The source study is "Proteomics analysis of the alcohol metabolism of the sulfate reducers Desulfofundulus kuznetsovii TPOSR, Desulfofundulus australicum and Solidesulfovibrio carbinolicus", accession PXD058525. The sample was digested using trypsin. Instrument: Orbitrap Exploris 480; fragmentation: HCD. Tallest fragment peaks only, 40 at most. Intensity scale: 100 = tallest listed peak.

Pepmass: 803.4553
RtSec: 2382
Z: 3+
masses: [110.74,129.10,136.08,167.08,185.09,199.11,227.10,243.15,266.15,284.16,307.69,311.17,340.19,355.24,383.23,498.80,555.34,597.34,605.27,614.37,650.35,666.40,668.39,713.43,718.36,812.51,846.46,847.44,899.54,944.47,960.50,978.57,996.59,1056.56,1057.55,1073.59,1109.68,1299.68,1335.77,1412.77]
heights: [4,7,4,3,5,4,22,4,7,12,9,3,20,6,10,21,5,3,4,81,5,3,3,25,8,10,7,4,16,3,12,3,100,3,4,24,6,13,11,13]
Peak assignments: 136.08 is imm. Y, 167.08 is internal PS-H2O, 185.09 is internal PS, 199.11 is internal PE-CO, 227.10 is internal PE, 243.15 is internal NK, 266.15 is internal PSV-H2O, 284.16 is internal PSV, 307.69 is y6^2, 311.17 is internal PGGV, 340.19 is internal LPE, 383.23 is internal PSVV, 498.80 is y10^2, 555.34 is y11^2, 597.34 is y6-NH3, 614.37 is y6, 650.35 is b12^2, 666.40 is b7, 668.39 is y13^2, 713.43 is y7, 812.51 is y8, 899.54 is y9, 960.50 is b9, 978.57 is y10-H2O, 996.59 is y10, 1056.56 is b10-NH3, 1073.59 is b10, 1109.68 is y11, 1299.68 is b12, 1335.77 is y13, 1412.77 is b13
Leading candidate: INKPGGVYMLPELPSVVPGALTR - 0.90
Formula: C110H182N28O30S; Calculated mass: 2407.3297 Da; Error: +5.9 ppm; Matched intensity: 91%; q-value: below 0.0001; Precursor neutral mass: 2407.344 Da; Order not shown by the fragments: I1-V7, Y8-M9, P11-E12, P18-R23